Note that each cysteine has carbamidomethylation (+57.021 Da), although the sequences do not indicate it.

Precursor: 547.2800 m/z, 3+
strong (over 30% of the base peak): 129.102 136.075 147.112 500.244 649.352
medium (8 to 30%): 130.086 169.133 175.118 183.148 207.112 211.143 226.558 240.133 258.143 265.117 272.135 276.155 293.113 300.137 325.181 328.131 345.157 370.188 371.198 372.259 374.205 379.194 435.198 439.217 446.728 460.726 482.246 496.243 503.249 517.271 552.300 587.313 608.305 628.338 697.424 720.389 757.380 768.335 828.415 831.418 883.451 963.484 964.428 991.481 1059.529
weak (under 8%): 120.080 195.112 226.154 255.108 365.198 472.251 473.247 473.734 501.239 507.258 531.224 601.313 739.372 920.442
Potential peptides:
1. DRVEKEYAPLYEK [50%]
2. DRVEKEYAPIYEK [50%]
Precursor neutral mass: 1638.818 Da
Peak labels for the first candidate: 147.112 -> y1; 276.155 -> y2; 439.217 -> y3; 552.300 -> y4; 649.352 -> y5; 325.181 -> y5++; 720.389 -> y6; 883.451 -> y7; 272.135 -> b2; 371.198 -> b3; 500.244 -> b4; 628.338 -> b5; 757.380 -> b6; 379.194 -> b6++; 920.442 -> b7; 460.726 -> b7++; 991.481 -> b8; 496.243 -> b8++; 601.313 -> b10++; 129.102 -> y1-H2O; 130.086 -> y1-NH3; 258.143 -> y2-H2O; 255.108 -> b2-NH3; 739.372 -> b6-H2O; 370.188 -> b6-H2O++; 472.251 -> a4; 963.484 -> a8; 183.148 -> internal-PL-CO; 211.143 -> internal-PL; 265.117 -> internal-EY-CO; 293.113 -> internal-EY; 374.205 -> internal-PLY; 503.249 -> internal-PLYE; 136.075 -> imm. Y
Apparently also in the isolation window: VKGVVVDISQDEPKK, 3+, precursor 547.64. Ions: 372.259 -> y3; 697.424 -> b7; 831.418 -> y7; 1059.529 -> y9

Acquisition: Material from Fervidobacterium pennivorans DSM 9078 was analysed. The digestion used trypsin. Instrument: Orbitrap Exploris 480.